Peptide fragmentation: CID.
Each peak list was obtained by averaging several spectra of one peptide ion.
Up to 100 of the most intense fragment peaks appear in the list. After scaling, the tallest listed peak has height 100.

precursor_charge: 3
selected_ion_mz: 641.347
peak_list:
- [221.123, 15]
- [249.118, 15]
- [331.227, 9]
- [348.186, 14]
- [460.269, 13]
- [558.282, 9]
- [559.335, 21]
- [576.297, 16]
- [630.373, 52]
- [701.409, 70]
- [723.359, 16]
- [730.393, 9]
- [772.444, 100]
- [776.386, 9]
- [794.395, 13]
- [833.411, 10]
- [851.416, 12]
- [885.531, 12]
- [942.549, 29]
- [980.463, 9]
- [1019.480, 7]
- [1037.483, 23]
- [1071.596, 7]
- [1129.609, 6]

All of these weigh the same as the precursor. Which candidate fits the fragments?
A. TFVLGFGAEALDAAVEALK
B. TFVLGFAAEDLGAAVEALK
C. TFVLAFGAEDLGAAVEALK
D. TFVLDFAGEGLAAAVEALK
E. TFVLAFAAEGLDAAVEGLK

TFVLDFAGEGLAAAVEALK, labeled D. b and y ions that find a matching peak: 8 for A, 8 for B, 8 for C, 17 for D and 2 for E.

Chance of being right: 99%
Identified fragments:
  331.227 y3
  460.269 y4
  559.335 y5
  630.373 y6
  701.409 y7
  772.444 y8
  885.531 y9
  942.549 y10
  1071.596 y11
  249.118 b2
  348.186 b3
  576.297 b5
  723.359 b6
  794.395 b7
  851.416 b8
  980.463 b9
  1037.483 b10
  558.282 b5-H2O
  776.386 b7-H2O
  833.411 b8-H2O
  1019.480 b10-H2O
  221.123 a2